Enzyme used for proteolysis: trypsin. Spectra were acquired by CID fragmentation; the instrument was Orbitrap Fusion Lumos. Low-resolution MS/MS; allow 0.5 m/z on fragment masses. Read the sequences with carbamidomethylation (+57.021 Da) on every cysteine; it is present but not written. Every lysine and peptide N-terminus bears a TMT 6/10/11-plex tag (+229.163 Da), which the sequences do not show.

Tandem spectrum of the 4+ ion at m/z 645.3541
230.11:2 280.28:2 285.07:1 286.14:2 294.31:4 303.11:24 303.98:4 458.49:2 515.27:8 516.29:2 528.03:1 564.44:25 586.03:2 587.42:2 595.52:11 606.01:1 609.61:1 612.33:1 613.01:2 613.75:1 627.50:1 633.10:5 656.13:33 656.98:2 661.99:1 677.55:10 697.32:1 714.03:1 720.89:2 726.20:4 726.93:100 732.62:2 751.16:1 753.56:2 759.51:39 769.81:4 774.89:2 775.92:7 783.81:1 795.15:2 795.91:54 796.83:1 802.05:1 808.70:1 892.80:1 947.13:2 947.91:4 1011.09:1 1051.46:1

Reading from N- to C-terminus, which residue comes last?
The residue is arginine (R).

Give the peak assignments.
303.11: y2; 515.27: y4; 587.42: b1; 294.31: b1++; 458.49: b5++; 564.44: b7++; 595.52: b10+++; 759.51: b14+++; 286.14: y2-NH3; 677.55: y9-H3PO4++; 774.89: y10-H2O++; 753.56: b3-H2O; 656.13: b12-H3PO4+++; 516.29: y4 isotope

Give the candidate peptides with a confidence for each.
KPSGSPDLWKLS[Phospho]PDQR
Assignment confidence: secure

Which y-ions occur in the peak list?
y2 and y4.